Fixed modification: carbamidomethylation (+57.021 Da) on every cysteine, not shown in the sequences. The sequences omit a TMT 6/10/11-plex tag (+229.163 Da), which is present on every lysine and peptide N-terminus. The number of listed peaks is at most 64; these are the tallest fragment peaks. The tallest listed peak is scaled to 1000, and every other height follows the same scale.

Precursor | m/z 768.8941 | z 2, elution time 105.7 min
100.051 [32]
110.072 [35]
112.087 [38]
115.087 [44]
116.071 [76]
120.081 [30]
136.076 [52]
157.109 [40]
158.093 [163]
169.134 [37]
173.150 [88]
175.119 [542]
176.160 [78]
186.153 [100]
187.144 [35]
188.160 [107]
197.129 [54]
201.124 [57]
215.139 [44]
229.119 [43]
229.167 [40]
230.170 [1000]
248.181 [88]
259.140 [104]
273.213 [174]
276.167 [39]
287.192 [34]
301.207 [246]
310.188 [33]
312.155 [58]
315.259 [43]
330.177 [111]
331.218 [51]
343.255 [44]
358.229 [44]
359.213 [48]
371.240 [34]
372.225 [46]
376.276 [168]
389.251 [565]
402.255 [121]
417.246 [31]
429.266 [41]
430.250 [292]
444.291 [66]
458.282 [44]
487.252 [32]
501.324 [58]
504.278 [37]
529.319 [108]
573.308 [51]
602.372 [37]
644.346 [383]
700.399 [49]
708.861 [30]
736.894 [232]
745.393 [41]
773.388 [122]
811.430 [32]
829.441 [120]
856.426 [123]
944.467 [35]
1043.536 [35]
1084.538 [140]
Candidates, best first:
1. AEVDEM(+15.99)IDLTR 99%
PTMs: oxidation on M6; Formula: C61[13C]4H110N15[15N]O24S; Monoisotopic mass: 1535.7704 Da; Error: +2.1 ppm; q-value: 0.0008; Source protein: Uncharacterized protein (EMIHUDRAFT_237243, R1EYP9); Taxon: Emiliania huxleyi; Neutral mass: 1535.774 Da; Order not fixed by the main ion series: M6-I7
Peak labels: 112.087: imm R-NH3, 157.109: y1-H2O, 158.093: y1-NH3, 175.119: y1, 187.144: int LT-CO, 197.129: int LT-H2O, 201.124: int EV-CO, 215.139: int LT, 229.119: int EV, 230.170: cleaved tag, 259.140: y2-NH3, 273.213: a1, 276.167: y2, 301.207: b1, 371.240: y3-H2O, 372.225: y3-NH3, 389.251: y3, 402.255: a2, 430.250: b2, 487.252: y4-NH3, 501.324: a3, 504.278: y4, 529.319: b3, 644.346: b4, 700.399: y6-CH4SO, 736.894: p-CH4SO++, 745.393: a5, 773.388: b5, 829.441: y7-CH4SO, 856.426: b6-CH4SO, 944.467: y8-CH4SO, 1043.536: y9-CH4SO, 1084.538: b8-CH4SO

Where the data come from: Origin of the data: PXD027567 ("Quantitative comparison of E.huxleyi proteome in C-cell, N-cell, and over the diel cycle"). Source species: Emiliania huxleyi. The proteins were cleaved with trypsin. Spectra were recorded on Q Exactive HF using HCD fragmentation.